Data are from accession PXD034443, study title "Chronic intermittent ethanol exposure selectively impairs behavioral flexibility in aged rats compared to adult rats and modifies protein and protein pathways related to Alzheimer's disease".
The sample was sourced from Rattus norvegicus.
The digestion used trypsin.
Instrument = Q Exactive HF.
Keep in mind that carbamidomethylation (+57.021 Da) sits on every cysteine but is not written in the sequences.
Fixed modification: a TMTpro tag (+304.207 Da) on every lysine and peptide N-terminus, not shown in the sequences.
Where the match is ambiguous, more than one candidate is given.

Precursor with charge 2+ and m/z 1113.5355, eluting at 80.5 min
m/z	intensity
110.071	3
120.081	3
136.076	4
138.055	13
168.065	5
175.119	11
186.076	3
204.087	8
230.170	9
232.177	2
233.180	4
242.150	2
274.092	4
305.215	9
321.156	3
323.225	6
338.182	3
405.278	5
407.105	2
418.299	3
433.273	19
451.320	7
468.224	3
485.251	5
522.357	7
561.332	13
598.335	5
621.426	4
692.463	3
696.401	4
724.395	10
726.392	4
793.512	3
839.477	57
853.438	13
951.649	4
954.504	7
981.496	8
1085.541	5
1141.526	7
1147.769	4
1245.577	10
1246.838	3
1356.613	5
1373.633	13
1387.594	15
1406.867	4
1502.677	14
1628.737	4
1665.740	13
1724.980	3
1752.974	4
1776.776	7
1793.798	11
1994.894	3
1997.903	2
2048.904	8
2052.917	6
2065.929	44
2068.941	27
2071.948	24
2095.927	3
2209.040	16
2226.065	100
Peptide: QQYEQCMDLQLFYR (prob. 99%)
Modified residues: only the fixed ones
Elemental formula: C92[13C]7H149N23[15N]2O29S2
Precursor mass error: -0.2 ppm
Stretches of unproven order: none
Peaks accounted for:
110.071	3	unassigned
120.081	3	immonium F
136.076	4	immonium Y
138.055	13	unassigned
168.065	5	unassigned
175.119	11	y1
186.076	3	unassigned
204.087	8	unassigned
230.170	9	unassigned
232.177	2	unassigned
233.180	4	unassigned
242.150	2	int(LQ)
274.092	4	unassigned
305.215	9	whole tag
321.156	3	y2-NH3
323.225	6	unassigned
338.182	3	y2
405.278	5	a1
407.105	2	int(CMD)
418.299	3	unassigned
433.273	19	b1
451.320	7	unassigned
468.224	3	y3-NH3
485.251	5	y3
522.357	7	unassigned
561.332	13	b2
598.335	5	y4
621.426	4	unassigned
692.463	3	unassigned
696.401	4	a3
724.395	10	b3
726.392	4	y5
793.512	3	unassigned
839.477	57	y6
853.438	13	b4
951.649	4	unassigned
954.504	7	y7
981.496	8	b5
1085.541	5	y8
1141.526	7	b6
1147.769	4	unassigned
1245.577	10	y9
1246.838	3	unassigned
1356.613	5	y10-NH3
1373.633	13	y10
1387.594	15	b8
1406.867	4	unassigned
1502.677	14	y11
1628.737	4	b10
1665.740	13	y12
1724.980	3	unassigned
1752.974	4	unassigned
1776.776	7	y13-NH3
1793.798	11	y13
1994.894	3	unassigned
1997.903	2	unassigned
2048.904	8	unassigned
2052.917	6	unassigned
2065.929	44	unassigned
2068.941	27	unassigned
2071.948	24	unassigned
2095.927	3	unassigned
2209.040	16	unassigned
2226.065	100	parent